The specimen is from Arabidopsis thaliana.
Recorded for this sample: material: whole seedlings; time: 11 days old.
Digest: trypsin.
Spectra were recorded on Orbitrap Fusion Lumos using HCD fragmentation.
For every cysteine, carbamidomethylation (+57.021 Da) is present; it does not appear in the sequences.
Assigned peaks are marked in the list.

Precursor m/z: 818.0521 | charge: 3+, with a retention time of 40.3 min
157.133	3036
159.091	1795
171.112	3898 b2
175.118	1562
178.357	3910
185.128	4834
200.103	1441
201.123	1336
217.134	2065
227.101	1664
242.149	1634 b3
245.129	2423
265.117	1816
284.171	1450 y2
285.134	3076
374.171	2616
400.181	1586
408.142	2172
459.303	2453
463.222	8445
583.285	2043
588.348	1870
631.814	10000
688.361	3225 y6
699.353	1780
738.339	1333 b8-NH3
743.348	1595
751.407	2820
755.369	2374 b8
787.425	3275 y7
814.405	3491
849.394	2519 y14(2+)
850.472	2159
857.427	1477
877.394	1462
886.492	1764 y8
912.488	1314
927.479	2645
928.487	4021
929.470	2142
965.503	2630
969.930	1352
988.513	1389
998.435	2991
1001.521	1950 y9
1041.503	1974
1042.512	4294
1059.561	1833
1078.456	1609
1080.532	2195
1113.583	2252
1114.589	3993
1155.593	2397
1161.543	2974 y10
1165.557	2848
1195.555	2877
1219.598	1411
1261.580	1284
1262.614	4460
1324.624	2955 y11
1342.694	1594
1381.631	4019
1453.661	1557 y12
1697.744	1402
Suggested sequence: VAAQEAANPFEYCDVVTTTTHK
Match probability: 0.99
Intensity explained: 19% | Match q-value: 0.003 | Specificity: one end was not made by the enzyme